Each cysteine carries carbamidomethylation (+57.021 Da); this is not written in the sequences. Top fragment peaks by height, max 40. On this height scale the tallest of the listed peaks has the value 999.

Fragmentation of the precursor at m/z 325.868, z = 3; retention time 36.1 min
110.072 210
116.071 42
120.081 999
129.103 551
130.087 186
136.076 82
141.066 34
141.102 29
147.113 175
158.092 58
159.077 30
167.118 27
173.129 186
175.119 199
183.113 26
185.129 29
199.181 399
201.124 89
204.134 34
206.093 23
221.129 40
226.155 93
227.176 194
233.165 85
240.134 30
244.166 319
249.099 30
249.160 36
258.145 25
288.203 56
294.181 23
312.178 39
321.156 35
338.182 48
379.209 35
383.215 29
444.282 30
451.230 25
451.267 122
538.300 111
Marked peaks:
147.113 → y1
244.166 → y2
129.103 → y1-H2O
130.087 → y1-NH3
226.155 → y2-H2O
233.165 → a2
120.081 → imm. F
Sequence: FLKETIPK [fairly confident, 90%]
Calculated monoisotopic mass: 974.5801 Da
Matched intensity: 50%
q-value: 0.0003
Taxon: Mus musculus

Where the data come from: The origin of the sample is Mus musculus. Sample conditions: strain: C57BL/6J; material: isolated lung alveolar type 2 cells; genotype: Sftpc I73T knock-in (I73T/CreERT). Cleaved with trypsin. Instrument: Q Exactive HF, HCD.